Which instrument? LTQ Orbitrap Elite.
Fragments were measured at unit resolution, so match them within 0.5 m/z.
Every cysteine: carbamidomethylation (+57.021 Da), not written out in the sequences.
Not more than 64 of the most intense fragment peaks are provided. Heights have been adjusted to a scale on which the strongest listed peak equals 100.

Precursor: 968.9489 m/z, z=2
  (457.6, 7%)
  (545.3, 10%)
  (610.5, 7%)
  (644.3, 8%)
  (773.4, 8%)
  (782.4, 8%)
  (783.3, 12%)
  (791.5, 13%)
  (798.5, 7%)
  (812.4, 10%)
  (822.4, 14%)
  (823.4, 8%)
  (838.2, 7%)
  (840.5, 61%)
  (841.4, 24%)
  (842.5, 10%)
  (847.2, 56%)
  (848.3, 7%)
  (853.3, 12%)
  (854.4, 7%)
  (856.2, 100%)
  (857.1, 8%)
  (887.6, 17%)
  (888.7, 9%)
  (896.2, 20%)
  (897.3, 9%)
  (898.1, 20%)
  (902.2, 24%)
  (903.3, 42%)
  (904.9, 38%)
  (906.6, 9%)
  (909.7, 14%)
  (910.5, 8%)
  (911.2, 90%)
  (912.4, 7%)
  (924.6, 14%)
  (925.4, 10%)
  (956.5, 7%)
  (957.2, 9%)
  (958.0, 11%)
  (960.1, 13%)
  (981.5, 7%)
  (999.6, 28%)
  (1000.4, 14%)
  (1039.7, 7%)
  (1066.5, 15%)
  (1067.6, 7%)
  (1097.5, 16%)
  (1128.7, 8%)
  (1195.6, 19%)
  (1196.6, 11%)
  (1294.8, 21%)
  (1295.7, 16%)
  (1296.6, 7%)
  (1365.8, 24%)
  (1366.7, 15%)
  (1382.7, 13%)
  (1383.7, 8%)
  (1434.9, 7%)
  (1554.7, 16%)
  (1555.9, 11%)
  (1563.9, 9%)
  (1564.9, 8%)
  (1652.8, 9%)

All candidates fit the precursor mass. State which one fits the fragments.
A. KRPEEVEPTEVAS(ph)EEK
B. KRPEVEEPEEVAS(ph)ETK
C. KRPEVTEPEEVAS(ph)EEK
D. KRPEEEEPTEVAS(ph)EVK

Best fit: C

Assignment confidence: 99%
Peak labels: y15-H3PO4++ = 856.2, b7 = 840.5, b15-H3PO4++ = 847.2, y15++ = 904.9, y9-H3PO4 = 999.6, b7 isotope = 841.4, b12 = 1365.8, b11 = 1294.8, b10 = 1195.6, b11 isotope = 1295.7, y14-H3PO4 = 1554.7, y9 = 1097.5, b9 = 1066.5, b12 isotope = 1366.7, b7-H2O = 822.4, y8 = 1000.4, prec-H2O++ = 960.1, y7-H2O = 853.3, b10 isotope = 1196.6, y14-H3PO4 isotope = 1555.9, y5-H3PO4 = 545.3, y14 = 1652.8, b14-H3PO4 = 1563.9, y7-H3PO4 = 773.4, b14-H3PO4++ = 782.4, b14-H3PO4 isotope = 1564.9, y10-H3PO4 = 1128.7, y6-H3PO4 = 644.3, b5 = 610.5, b9 isotope = 1067.6, b13-H3PO4 = 1434.9